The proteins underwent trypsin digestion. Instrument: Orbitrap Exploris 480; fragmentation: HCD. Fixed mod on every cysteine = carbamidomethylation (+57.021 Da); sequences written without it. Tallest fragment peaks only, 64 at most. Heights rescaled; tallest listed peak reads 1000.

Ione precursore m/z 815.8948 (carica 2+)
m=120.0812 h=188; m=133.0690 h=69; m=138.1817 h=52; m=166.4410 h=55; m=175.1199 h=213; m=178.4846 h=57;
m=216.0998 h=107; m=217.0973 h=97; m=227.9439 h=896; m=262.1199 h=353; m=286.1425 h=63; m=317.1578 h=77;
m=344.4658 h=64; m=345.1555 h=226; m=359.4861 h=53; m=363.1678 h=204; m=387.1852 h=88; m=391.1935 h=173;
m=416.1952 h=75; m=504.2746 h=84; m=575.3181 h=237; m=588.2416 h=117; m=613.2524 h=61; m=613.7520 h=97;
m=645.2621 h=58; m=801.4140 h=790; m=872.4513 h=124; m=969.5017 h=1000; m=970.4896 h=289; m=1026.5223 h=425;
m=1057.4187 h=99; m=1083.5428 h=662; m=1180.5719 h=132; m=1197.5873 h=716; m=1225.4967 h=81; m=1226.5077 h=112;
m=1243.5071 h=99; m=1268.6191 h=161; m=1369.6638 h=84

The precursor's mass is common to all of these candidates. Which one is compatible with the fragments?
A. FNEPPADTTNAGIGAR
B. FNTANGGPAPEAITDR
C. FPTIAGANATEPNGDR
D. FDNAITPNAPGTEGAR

B, which is FNTANGGPAPEAITDR. The number of matched b and y ions is 3 for A, 14 for B, 1 for C and 1 for D.

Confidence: 99%
Peak identities:
120.0812: imm(F)
175.1199: y1+
216.0998: int(NT)
262.1199: b2+
345.1555: b3-H2O+
363.1678: b3+
391.1935: y3+
416.1952: b4-H2O+
504.2746: y4+
575.3181: y5+
588.2416: b6-NH3+
645.2621: b7-NH3+
801.4140: y7+
872.4513: y8+
969.5017: y9+
1026.5223: y10+
1083.5428: y11+
1180.5719: y12-NH3+
1197.5873: y12+
1268.6191: y13+
1369.6638: y14+